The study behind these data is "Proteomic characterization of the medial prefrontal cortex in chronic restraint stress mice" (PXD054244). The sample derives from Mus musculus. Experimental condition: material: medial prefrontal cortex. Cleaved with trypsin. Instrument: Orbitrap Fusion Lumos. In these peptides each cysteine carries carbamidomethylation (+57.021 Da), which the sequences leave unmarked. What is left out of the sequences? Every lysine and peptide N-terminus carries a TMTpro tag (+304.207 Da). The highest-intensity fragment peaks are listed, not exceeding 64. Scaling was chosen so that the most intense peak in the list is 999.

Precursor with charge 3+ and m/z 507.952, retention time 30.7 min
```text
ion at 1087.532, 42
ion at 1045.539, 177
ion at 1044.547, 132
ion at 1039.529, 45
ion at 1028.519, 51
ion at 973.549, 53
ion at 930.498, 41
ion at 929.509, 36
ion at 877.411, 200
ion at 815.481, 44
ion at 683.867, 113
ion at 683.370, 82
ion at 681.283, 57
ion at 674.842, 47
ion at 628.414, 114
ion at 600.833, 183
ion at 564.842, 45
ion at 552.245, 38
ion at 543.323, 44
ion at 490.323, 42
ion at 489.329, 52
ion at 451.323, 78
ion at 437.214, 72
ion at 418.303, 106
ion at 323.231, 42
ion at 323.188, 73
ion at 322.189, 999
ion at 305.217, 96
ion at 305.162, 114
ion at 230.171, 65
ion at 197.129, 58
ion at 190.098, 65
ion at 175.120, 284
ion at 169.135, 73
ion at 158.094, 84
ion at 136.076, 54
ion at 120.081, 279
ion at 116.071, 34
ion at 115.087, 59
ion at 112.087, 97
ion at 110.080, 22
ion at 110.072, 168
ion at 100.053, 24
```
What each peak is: 175.120 = y1 +R | 322.189 = y2 +F | 437.214 = y3 +D | 552.245 = y4 +D | 681.283 = y5 +E | 877.411 = y7 +PV | 418.303 = b1 +L | 489.329 = b2 +A | 543.323 = b7++ | 600.833 = b8++ +D | 158.094 = y1-NH3 | 305.162 = y2-NH3 | 1087.532 = y9-NH3 | 628.414 = b3-NH3 | 169.135 = int. PV-CO | 197.129 = int. PV | 112.087 = imm(R-NH3) | 120.081 = imm(F) | 305.217 = tag ion
Call: LARPVEDDFR
Certainty: very high
Modifications: only the fixed ones
Monoisotopic mass: 1520.8272 Da
Source protein: Ankyrin repeat and IBR domain-containing protein 1 (Ankib1, Q6ZPS6)
Measured neutral mass: 1520.834 Da
Residues whose order the peaks leave open: P4-V5